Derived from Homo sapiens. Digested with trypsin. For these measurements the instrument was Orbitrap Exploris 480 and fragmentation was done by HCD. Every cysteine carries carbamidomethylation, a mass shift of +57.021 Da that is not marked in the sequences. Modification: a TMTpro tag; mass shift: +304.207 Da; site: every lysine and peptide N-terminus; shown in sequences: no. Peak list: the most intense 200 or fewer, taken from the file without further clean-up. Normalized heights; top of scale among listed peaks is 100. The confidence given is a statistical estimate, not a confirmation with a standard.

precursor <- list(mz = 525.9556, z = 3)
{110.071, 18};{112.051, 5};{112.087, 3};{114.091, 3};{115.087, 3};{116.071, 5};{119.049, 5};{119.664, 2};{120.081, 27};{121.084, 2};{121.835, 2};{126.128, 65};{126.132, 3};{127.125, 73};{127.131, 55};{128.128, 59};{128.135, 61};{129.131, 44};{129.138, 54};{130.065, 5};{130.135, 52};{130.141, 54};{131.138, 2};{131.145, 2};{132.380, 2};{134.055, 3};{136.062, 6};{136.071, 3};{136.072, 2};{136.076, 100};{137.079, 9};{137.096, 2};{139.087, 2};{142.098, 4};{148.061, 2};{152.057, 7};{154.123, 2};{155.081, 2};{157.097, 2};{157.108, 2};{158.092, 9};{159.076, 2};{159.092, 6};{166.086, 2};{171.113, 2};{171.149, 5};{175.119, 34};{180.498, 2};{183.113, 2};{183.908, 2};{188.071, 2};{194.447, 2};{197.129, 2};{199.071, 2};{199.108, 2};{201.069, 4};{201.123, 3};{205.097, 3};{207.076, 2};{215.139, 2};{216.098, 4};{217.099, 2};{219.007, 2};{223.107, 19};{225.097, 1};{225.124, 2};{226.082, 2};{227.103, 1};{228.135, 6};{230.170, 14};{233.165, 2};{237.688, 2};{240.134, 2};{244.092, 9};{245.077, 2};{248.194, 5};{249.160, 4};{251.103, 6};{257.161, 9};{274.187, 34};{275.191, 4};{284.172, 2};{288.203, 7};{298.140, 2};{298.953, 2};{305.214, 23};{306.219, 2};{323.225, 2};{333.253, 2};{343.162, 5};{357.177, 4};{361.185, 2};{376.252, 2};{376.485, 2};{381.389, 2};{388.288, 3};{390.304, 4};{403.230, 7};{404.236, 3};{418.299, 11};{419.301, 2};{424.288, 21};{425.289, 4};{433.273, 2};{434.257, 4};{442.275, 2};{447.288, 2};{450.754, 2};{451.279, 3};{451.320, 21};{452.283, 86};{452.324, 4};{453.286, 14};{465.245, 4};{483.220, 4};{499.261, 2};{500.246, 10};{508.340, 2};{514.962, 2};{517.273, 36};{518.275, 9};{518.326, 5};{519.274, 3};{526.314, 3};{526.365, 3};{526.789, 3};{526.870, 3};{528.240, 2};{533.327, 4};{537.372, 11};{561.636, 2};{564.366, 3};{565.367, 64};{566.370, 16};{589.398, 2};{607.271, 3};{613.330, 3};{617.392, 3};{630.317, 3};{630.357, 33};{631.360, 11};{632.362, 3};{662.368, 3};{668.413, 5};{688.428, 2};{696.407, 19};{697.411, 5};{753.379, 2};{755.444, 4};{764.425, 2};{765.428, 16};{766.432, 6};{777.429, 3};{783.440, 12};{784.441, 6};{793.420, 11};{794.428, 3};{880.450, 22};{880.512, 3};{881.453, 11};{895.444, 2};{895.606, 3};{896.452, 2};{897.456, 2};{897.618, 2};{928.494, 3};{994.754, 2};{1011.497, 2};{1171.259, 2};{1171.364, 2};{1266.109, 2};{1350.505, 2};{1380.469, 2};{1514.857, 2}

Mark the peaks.
175.119 [y1]; 274.187 [y2]; 403.230 [y3]; 517.273 [y4]; 630.357 [y5]; 793.420 [y6]; 880.450 [y7]; 1011.497 [y8]; 452.283 [b1]; 565.367 [b2]; 696.407 [b3]; 783.440 [b4]; 157.108 [y1-H2O]; 158.092 [y1-NH3]; 257.161 [y2-NH3]; 499.261 [y4-H2O]; 500.246 [y4-NH3]; 613.330 [y5-NH3]; 765.428 [b4-H2O]; 928.494 [b5-H2O]; 424.288 [a1]; 537.372 [a2]; 668.413 [a3]; 755.444 [a4]; 216.098 [int NE-CO]; 223.107 [int SY-CO]; 226.082 [int NE-H2O]; 228.135 [int LN]; 244.092 [int NE]; 251.103 [int SY]; 343.162 [int NEV]; 357.177 [int LNE]; 112.087 [imm(R-NH3)]; 120.081 [imm(F)]; 136.076 [imm(Y)]; 305.214 [tag ion]; 126.128 [reporter ion]; 126.132 [reporter ion]; 127.125 [reporter ion]; 127.131 [reporter ion]; 128.128 [reporter ion]; 128.135 [reporter ion]; 129.131 [reporter ion]; 129.138 [reporter ion]; 130.135 [reporter ion]; 130.141 [reporter ion]; 131.138 [reporter ion]; 131.145 [reporter ion]; 121.084 [imm(F) M+1]; 137.079 [imm(Y) M+1]; 275.191 [y2 M+1]; 306.219 [tag ion M+1]; 404.236 [y3 M+1]; 425.289 [a1 M+1]; 453.286 [b1 M+1]; 518.275 [y4 M+1]; 519.274 [y4 M+2]; 566.370 [b2 M+1]; 631.360 [y5 M+1]; 632.362 [y5 M+2]; 697.411 [b3 M+1]; 766.432 [b4-H2O M+1]; 784.441 [b4 M+1]; 794.428 [y6 M+1]; 881.453 [y7 M+1]

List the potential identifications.
  FLMSYLNEVR	0.99

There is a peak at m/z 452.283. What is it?
For m/z 452.283, the assignment is b1: the first residue (F), charge 1+.

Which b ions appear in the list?
b1, b2, b3 and b4.

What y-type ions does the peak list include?
y1, y2, y3, y4, y5, y6, y7 and y8.

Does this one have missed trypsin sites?
No.